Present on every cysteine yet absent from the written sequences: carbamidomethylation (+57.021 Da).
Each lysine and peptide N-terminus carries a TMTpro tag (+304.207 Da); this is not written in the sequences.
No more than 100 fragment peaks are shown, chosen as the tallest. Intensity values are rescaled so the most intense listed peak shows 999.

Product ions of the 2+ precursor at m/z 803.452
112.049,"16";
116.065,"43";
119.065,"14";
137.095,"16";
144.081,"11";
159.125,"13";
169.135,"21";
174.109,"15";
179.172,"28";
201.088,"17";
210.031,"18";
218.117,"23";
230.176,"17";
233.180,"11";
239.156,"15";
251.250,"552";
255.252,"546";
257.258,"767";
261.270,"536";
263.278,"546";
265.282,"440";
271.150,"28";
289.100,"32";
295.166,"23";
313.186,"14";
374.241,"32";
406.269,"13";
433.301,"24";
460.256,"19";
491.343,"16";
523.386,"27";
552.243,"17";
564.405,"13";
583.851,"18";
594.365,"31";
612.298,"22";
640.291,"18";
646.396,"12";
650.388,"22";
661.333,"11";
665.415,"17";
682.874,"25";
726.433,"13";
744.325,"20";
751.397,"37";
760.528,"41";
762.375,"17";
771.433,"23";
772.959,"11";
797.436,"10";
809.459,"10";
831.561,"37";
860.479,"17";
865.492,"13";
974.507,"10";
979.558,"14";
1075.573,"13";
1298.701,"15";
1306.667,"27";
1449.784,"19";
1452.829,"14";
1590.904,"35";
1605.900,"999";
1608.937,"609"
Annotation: 1605.900 p+, 491.343 a2+, 406.269 b1+, 809.459 y5+, 797.436 b4+
Putative peptide: TLDYTGEAK
ID confidence: probable, 90%
PTMs: only the fixed ones; Chemical formula: C59[13C]14H118N12[15N]4O23; Calculated monoisotopic mass: 1604.8907 Da; Explained intensity: 17%; Protein match: Syntaxin-11 (Stx11, G3H6X5); Location: 252-260; Species: Cricetulus griseus

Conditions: The specimen is from Cricetulus griseus. Recorded for this sample: run type: fraction series; strain: CHO-K1 GS; material: cells; extract: tryptic peptides, high pH reversed-phase fraction; fraction: fraction 2. Protease for the digest: trypsin. Spectra from timsTOF Pro.